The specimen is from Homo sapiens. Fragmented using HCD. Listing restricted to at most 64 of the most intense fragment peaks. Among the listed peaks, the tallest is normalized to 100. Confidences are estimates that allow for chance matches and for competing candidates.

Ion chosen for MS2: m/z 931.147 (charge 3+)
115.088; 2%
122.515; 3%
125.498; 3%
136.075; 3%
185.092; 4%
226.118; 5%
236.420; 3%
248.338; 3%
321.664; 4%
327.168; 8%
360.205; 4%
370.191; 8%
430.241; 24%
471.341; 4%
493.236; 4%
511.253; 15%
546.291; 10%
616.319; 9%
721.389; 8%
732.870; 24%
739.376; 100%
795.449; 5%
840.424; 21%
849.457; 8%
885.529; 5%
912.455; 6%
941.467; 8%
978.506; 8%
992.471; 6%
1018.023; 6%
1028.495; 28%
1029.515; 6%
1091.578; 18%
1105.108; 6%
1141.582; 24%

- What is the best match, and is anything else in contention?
  PQTPSPLQELSAQSSVLSTTPPDAPSR (0.99)

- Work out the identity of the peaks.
  - 185.092: int. PS
- 226.118: b2
- 321.664: y6 2+
- 327.168: b3
- 370.191: y7 2+
- 430.241: y4
- 493.236: b5-H2O
- 511.253: b5
- 721.389: b7
- 739.376: y7
- 840.424: y8
- 849.457: b8
- 941.467: y9
- 1028.495: y10
- 1091.578: b10
- 1141.582: y11

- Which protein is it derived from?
  Amphoterin-induced protein 3 (AMIGO3, Q86WK7), residues 420 to 446.